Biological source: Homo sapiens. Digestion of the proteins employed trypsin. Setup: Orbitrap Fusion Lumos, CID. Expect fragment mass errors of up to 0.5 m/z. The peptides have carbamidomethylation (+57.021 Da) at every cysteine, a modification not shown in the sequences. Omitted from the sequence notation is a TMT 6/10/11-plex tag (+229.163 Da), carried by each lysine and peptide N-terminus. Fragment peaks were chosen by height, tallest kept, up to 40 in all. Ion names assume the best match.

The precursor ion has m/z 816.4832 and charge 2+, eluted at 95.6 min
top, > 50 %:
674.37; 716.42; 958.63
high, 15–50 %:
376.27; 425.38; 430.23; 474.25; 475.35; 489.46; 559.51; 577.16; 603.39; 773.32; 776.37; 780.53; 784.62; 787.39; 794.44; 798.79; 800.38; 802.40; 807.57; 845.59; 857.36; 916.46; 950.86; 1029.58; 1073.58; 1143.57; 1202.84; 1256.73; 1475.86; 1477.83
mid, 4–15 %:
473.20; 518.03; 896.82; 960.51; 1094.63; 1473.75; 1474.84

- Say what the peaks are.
  376.27 (y1), 489.46 (y2), 603.39 (y3), 716.42 (y4), 845.59 (y5), 958.63 (y6), 1073.58 (y7), 1202.84 (y8), 430.23 (b2), 559.51 (b3), 674.37 (b4), 787.39 (b5), 916.46 (b6), 1029.58 (b7), 1143.57 (b8), 1256.73 (b9), 807.57 (prec-H2O++)

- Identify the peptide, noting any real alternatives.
  TVEDLELNIK
Probability correct: 99%

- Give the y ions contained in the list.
  y1, y2, y3, y4, y5, y6, y7 and y8.

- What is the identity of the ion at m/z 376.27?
  m/z: 376.27 | Ion: y1 | Description: the last residue (K), charge 1+

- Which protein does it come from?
  Polyunsaturated fatty acid lipoxygenase ALOX15B (ALOX15B, O15296), residues 166 to 175.